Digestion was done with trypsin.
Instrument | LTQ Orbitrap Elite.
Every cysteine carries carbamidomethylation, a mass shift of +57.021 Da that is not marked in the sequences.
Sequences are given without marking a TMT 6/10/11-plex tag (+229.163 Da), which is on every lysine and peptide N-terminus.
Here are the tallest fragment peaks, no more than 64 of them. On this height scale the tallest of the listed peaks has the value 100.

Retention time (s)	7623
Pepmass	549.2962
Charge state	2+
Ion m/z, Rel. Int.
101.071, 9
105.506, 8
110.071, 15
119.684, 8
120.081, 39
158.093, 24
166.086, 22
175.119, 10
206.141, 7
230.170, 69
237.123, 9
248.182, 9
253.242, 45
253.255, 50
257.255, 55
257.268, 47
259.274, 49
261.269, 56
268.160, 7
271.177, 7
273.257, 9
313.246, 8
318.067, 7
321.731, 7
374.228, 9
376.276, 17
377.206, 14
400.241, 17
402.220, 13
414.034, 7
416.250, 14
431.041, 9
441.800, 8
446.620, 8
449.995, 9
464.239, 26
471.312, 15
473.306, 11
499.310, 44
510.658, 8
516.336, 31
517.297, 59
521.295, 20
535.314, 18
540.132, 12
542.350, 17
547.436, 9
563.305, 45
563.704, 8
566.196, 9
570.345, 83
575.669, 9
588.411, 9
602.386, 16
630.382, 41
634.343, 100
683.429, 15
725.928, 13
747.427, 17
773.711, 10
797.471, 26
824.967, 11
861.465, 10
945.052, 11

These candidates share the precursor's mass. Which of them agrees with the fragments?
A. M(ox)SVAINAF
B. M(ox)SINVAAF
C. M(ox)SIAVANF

A, namely M(ox)SVAINAF.

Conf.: very high
Fragment annotation: 120.081 imm(F), 166.086 y1, 230.170 tag ion, 237.123 y2, 377.206 b1, 400.241 b2-CH4SO, 464.239 b2, 499.310 b3-CH4SO, 517.297 p-CH4SO^2+, 535.314 a3, 563.305 b3, 570.345 b4-CH4SO, 634.343 b4, 683.429 b5-CH4SO, 747.427 b5, 797.471 b6-CH4SO, 861.465 b6